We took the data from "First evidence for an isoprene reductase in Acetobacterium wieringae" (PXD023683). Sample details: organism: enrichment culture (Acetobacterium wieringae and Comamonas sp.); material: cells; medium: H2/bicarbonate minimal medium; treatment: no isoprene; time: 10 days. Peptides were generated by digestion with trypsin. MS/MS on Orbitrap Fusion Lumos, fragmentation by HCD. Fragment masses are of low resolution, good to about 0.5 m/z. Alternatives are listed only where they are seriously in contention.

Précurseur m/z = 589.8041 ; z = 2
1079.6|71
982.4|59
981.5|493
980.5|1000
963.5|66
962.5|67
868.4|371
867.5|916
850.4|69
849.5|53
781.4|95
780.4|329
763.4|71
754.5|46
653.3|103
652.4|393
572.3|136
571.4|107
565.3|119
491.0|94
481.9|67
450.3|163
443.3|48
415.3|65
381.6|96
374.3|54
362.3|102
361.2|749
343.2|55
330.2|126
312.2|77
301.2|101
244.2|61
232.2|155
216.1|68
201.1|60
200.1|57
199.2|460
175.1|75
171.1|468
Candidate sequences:
1. VVLSQSDSSTR [0.99]
Mods: none; Chemical formula: C47H83N15O20; Calculated mass: 1177.5939 Da; Explained intensity: 72%; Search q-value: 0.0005
Identified fragments: 980.5 = y9, 867.5 = y8, 981.5 = y9 iso1, 171.1 = a2, 199.2 = b2, 652.4 = y6, 868.4 = y8 iso1, 780.4 = y7, 450.3 = y4, 565.3 = y5, 653.3 = y6 iso1, 781.4 = y7 iso1, 491.0 = y9(2+), 312.2 = b3, 175.1 = y1, 1079.6 = y10, 763.4 = y7-17, 850.4 = y8-17, 962.5 = y9-18, 481.9 = y9-18(2+), 849.5 = y8-18